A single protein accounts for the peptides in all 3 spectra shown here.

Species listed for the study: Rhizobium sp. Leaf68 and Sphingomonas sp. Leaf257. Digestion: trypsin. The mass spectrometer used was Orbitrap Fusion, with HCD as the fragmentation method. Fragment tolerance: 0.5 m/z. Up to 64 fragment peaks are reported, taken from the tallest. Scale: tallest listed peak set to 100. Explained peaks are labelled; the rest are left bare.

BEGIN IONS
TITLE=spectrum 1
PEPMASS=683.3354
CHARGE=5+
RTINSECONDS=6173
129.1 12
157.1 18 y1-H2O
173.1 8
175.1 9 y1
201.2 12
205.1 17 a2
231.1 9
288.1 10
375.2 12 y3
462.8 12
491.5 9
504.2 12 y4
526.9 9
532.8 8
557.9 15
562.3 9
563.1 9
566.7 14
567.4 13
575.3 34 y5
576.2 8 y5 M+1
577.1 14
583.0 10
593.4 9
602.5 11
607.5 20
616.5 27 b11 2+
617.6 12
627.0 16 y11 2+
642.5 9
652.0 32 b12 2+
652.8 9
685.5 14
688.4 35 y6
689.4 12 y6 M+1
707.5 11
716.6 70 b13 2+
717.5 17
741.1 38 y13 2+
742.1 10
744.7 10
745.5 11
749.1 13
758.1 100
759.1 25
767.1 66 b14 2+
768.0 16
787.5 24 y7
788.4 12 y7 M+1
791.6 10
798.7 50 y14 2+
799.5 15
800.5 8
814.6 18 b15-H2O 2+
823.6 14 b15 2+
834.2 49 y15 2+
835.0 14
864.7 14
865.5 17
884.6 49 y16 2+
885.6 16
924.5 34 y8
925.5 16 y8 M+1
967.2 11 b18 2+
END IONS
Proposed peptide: TMDAFRDHGTVAETLTADIDEAKHVLAEAER
Est. probability: 0.99

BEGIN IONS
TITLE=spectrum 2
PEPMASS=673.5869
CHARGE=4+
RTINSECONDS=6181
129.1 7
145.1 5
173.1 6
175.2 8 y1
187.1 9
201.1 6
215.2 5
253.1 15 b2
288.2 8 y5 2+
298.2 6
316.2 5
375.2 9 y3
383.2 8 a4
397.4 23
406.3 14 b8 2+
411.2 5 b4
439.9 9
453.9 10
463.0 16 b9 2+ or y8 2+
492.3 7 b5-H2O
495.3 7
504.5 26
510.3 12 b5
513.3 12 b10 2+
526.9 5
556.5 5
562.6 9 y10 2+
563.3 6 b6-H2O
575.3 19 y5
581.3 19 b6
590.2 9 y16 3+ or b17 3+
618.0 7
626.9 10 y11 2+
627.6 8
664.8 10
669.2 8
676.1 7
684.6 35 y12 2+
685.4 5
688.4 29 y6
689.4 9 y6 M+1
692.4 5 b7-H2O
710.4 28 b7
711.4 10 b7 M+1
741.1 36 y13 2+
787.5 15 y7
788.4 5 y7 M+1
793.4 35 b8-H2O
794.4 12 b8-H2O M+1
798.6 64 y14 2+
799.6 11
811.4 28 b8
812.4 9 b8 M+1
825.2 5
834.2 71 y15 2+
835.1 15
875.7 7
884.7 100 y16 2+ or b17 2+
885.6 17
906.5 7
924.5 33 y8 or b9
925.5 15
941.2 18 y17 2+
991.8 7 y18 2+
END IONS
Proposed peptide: DHGTVAETLTADIDEAKHVLAEAER
Est. probability: 0.99

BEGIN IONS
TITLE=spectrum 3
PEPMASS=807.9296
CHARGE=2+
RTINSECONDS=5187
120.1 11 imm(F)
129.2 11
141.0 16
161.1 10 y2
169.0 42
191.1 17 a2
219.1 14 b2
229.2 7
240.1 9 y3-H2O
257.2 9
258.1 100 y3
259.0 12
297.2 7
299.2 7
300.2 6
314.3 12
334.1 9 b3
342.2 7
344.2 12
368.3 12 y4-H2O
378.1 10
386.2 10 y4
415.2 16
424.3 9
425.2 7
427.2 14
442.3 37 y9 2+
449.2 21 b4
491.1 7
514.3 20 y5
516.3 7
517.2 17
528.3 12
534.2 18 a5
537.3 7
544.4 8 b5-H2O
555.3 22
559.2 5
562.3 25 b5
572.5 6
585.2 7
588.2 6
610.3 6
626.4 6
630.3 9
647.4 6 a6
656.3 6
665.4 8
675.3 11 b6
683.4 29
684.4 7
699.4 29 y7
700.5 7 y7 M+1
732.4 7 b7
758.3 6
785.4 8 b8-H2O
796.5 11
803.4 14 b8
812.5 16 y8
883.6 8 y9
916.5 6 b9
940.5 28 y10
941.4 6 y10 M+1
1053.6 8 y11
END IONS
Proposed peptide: AFDDLLGAIGQKQPAA
Est. probability: 0.99

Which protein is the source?
Transaldolase (tal, A0ABU5LTT1, Sphingomonas sanguinis).

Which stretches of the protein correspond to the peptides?
TMDAFRDHGTVAETLTADIDEAKHVLAEAER (305-335), DHGTVAETLTADIDEAKHVLAEAER (311-335), AFDDLLGAIGQKQPAA (358-373).

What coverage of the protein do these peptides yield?
Of the 373 residues in the protein, the peptides cover 47, or 13%.